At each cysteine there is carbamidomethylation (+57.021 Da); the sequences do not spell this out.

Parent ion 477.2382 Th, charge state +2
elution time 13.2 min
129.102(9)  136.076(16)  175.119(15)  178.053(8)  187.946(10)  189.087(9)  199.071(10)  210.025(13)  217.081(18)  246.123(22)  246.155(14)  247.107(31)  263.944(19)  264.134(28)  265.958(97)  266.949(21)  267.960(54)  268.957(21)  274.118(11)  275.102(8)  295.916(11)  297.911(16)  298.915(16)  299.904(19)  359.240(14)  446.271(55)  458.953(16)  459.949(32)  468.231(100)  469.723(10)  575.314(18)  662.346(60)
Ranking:
1. QYSESLAR, probability 0.99
Mods: none; Formula: C40H64N12O15; Monoisotopic mass: 952.4614 Da; Share of listed intensity explained: 47%; Backbone bonds with an ion: 6 of 7; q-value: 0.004; Measured neutral mass: 952.462 Da
Identified fragments: Imm-Y at 136.076, y1 at 175.119, SE-CO internal at 189.087, SE-H2O internal at 199.071, SE internal at 217.081, y2 at 246.155, a2 at 264.134, b2-H2O at 274.118, b2-NH3 at 275.102, y3 at 359.240, y4 at 446.271, prec-H2O(2+) at 468.231, y5 at 575.314, y6 at 662.346

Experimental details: Sample details: material: biological traces on historical clothing; extract: SDS-PAGE single band, trypsin digest. Proteolysis was carried out with trypsin. Note that the instrument was Orbitrap Astral.